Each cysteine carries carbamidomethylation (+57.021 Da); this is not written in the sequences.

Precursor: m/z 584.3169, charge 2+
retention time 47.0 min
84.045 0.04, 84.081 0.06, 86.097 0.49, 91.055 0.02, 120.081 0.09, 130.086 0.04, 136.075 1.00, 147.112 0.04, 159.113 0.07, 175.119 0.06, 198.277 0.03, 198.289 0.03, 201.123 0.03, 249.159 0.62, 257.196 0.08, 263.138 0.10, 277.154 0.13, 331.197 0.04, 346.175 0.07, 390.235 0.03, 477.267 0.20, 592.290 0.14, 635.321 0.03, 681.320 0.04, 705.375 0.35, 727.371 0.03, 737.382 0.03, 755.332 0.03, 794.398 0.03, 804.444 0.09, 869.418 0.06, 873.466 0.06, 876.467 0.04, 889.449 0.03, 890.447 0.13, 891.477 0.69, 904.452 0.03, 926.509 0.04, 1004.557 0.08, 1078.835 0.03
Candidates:
1) YLSVLDSGSVK [0.99]
PTMs: none
Molecular formula: C52H86N12O18
Precursor mass error: +0.8 ppm
Cleavages seen: 8 of 10
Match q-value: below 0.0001
Protein: AMP deaminase (A0A5K4F3M5)
Order not shown by the fragments: G8-V10
Ion assignments: {"84.081": "K-NH3 immonium", "86.097": "L/I immonium", "130.086": "y1-NH3", "136.075": "Y immonium", "147.112": "y1", "201.123": "int. LS", "249.159": "a2", "277.154": "b2", "346.175": "b3-H2O", "390.235": "y4", "477.267": "y5", "592.290": "y6", "705.375": "y7", "804.444": "y8", "873.466": "y9-H2O", "891.477": "y9", "1004.557": "y10"}

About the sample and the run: Organism: Schistosoma mansoni. Sample details: material: esophageal fragment of adult worm; time: adult, 45 days after mouse infection. Digestion of the proteins employed trypsin. Instrument for these spectra: Q Exactive HF.